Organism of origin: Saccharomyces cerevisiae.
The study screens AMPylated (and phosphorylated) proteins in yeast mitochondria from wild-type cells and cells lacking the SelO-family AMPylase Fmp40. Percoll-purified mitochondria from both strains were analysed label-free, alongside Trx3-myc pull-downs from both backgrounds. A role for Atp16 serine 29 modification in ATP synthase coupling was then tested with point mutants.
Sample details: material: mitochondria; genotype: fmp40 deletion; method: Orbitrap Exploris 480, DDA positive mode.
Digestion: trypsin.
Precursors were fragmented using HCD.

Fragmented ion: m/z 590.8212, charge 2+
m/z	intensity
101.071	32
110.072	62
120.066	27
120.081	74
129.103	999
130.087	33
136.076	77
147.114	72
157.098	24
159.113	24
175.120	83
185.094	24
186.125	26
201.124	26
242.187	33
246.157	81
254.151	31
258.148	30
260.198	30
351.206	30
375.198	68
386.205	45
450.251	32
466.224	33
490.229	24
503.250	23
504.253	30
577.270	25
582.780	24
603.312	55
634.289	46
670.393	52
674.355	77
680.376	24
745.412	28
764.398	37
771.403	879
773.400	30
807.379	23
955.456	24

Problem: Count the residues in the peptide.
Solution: The peptide is 11 residues long.

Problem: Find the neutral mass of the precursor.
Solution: A neutral mass of 1179.628 Da follows from (m/z − 1.00728) × 2.

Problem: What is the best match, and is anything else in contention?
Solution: (-17.03)-QGIKPALDEAR
Match confidence: 99%
Competing matches: none close

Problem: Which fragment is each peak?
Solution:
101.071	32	immonium Q
110.072	62	none
120.066	27	none
120.081	74	none
129.103	999	none
130.087	33	none
136.076	77	none
147.114	72	none
157.098	24	none
159.113	24	none
175.120	83	y1
185.094	24	none
186.125	26	none
201.124	26	none
242.187	33	internal-IK
246.157	81	y2
254.151	31	b5++
258.148	30	none
260.198	30	none
351.206	30	none
375.198	68	y3
386.205	45	y7++
450.251	32	y8++
466.224	33	none
490.229	24	y4
503.250	23	none
504.253	30	none
577.270	25	none
582.780	24	none
603.312	55	y5
634.289	46	none
670.393	52	none
674.355	77	y6
680.376	24	none
745.412	28	none
764.398	37	none
771.403	879	y7
773.400	30	none
807.379	23	none
955.456	24	none

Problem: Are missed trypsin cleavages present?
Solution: Missed sites: 0.

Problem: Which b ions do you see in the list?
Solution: b5.

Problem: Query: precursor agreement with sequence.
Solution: Theoretical m/z 590.8197; mass error +2.6 ppm.

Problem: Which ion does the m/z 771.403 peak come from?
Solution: At m/z 771.403 the ion is y7, which denotes the last 7 residues (PALDEAR), charge 1+.